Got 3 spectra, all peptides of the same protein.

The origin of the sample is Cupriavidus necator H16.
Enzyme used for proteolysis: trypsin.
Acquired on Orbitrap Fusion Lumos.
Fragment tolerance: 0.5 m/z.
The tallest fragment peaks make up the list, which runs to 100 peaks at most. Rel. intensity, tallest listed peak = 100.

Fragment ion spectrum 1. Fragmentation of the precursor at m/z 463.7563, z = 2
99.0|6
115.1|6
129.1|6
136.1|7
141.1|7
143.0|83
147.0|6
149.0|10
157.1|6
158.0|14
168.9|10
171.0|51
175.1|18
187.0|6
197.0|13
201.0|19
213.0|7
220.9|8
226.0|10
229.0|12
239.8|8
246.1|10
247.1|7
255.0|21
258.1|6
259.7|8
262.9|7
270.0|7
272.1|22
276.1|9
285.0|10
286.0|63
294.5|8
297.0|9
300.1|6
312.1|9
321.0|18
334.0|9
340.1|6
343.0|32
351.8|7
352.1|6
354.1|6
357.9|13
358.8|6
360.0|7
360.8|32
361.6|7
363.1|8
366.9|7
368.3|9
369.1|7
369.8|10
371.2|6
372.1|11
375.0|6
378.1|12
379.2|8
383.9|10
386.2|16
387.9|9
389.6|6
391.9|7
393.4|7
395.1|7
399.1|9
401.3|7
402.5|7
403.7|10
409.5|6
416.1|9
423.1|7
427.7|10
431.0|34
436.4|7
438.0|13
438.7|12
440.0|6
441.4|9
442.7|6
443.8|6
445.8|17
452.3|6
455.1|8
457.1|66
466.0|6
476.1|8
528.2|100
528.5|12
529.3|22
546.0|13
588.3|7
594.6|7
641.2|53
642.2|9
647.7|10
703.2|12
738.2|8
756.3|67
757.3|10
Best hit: GLDLAANPR 99%
Fragment matches:
m/z 143.0: a2+
m/z 157.1: y1-H2O+
m/z 158.0: y1-NH3+
m/z 171.0: b2+
m/z 175.1: y1+
m/z 229.0: y4++
m/z 255.0: y2-NH3+
m/z 258.1: a3+
m/z 272.1: y2+
m/z 286.0: b3+
m/z 371.2: a4+
m/z 386.2: y3+
m/z 399.1: b4+
m/z 457.1: y4+
m/z 528.2: y5+
m/z 641.2: y6+
m/z 642.2: y6+ isotope
m/z 756.3: y7+
m/z 757.3: y7+ isotope

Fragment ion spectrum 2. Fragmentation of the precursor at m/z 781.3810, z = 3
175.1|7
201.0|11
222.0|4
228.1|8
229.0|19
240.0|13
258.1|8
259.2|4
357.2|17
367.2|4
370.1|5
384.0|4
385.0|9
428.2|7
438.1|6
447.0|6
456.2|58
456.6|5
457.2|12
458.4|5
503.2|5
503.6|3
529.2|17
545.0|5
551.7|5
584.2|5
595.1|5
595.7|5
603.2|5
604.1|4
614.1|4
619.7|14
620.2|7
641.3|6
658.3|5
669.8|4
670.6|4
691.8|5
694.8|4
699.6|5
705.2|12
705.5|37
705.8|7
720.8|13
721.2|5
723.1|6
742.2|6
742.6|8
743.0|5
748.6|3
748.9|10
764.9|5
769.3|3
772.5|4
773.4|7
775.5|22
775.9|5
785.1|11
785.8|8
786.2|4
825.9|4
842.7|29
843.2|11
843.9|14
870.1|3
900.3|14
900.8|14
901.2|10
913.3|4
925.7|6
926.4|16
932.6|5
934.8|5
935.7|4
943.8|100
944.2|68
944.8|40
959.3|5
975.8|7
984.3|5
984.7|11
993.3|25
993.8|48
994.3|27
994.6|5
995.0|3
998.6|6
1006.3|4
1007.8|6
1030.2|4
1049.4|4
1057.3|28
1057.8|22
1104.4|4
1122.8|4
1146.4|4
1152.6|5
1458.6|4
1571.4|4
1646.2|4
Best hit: VEKVSDDESDAYFATRPLGSR 99%
Fragment matches:
m/z 175.1: y1+
m/z 201.0: a2+
m/z 229.0: b2+
m/z 357.2: b3+
m/z 438.1: b4-H2O+
m/z 456.2: b4+
m/z 529.2: y5+
m/z 584.2: y10++
m/z 619.7: y11++
m/z 658.3: b6+
m/z 705.5: y19+++
m/z 720.8: y13++
m/z 769.3: y7-NH3+
m/z 773.4: b7+
m/z 775.5: parent-H2O+++
m/z 785.1: y14++
m/z 842.7: y15++
m/z 900.8: y16++
m/z 943.8: y17++
m/z 984.7: y18-H2O++ or y18-NH3++
m/z 993.8: y18++
m/z 1057.3: y19++
m/z 1104.4: b10+

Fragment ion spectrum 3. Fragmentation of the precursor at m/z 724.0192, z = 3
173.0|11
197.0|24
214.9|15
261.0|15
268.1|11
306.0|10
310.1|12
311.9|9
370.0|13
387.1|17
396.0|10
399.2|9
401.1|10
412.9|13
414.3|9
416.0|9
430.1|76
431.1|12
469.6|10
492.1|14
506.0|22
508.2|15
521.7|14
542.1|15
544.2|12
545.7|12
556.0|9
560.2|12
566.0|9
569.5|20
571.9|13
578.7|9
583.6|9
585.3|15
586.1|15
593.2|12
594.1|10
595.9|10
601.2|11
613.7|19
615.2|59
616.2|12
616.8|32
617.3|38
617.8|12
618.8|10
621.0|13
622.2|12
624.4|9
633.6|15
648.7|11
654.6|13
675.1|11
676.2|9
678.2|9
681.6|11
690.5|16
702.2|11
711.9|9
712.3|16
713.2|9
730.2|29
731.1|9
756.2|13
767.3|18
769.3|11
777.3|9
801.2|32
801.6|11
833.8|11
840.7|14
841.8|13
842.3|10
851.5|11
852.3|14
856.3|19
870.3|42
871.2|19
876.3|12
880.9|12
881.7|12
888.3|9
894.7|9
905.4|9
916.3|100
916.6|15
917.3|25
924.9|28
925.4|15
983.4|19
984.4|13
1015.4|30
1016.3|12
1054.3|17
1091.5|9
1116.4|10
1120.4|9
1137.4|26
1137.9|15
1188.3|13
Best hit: LPEPNAM(ox)TLATVDADGQPSAR 99%
Fragment matches:
m/z 430.1: y4+
m/z 431.1: y4+ isotope
m/z 508.2: y10++
m/z 615.2: y6+
m/z 616.2: y6+ isotope
m/z 730.2: y7+
m/z 731.1: y7+ isotope
m/z 769.3: b7+ or b15-H2O++
m/z 801.2: y8+
m/z 852.3: b8-H2O+
m/z 870.3: b8+
m/z 871.2: b8+ isotope
m/z 916.3: y9+
m/z 983.4: b9+
m/z 984.4: b9+ isotope
m/z 1015.4: y10+
m/z 1016.3: y10+ isotope
m/z 1116.4: y11+

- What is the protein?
  Pyridoxine/pyridoxamine 5'-phosphate oxidase (pdxH, Q0K7Z0).

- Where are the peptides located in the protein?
  LPEPNAMTLATVDADGQPSAR (41-61), GLDLAANPR (84-92), VEKVSDDESDAYFATRPLGSR (112-132).

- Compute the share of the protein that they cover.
  Sequence coverage is 24% (51 of 212 residues).